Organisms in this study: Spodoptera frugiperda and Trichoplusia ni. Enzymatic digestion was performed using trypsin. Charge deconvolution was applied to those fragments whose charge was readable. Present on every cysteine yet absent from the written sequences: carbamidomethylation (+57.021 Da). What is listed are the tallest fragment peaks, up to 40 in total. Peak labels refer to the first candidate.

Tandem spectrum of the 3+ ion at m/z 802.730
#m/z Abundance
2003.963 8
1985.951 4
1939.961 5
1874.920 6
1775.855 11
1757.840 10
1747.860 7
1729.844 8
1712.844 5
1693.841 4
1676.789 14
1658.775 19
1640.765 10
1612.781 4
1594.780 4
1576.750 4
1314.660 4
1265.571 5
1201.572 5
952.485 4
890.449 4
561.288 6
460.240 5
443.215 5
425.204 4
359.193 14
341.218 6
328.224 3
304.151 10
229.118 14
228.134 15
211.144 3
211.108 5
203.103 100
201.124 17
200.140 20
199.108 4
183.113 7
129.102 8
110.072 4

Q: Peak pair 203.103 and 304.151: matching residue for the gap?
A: Observed 101.048, residue mass 101.048, matched to threonine (T).

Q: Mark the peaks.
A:
| m/z | ion |
|---|---|
| 203.10 | y(2)+ +PS |
| 304.15 | y(3)+ +T |
| 229.12 | b(2)+ +EV |
| 443.22 | b(4)+ +VD |
| 952.49 | b(8)+ |
| 1314.66 | b(11)+ +PQH |
| 1676.79 | b(14)+ +M(+15.99)NT |
| 1775.86 | b(15)+ +V |
| 1874.92 | b(16)+ +V |
| 2003.96 | b(17)+ +E |
| 211.11 | b(2)-H2O+ |
| 425.20 | b(4)-H2O+ |
| 1612.78 | b(14)-CH4SO+ |
| 1658.78 | b(14)-H2O+ |
| 1757.84 | b(15)-H2O+ |
| 1939.96 | b(17)-CH4SO+ |
| 1985.95 | b(17)-H2O+ |
| 201.12 | a(2)+ |
| 1747.86 | a(15)+ |
| 199.11 | int(TP) |
| 110.07 | imm H |

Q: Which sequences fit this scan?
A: EVVDFKPHPQHM(+15.99)NTVVEVTPS (99%)

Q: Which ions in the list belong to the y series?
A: y2 and y3.

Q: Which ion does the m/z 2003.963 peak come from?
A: That's b(17)+ at m/z 2003.963, in other words the first 17 residues (EVVDFKPHPQHMNTVVE), charge 1+.

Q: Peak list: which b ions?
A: b2, b4, b8, b11, b14, b15, b16 and b17.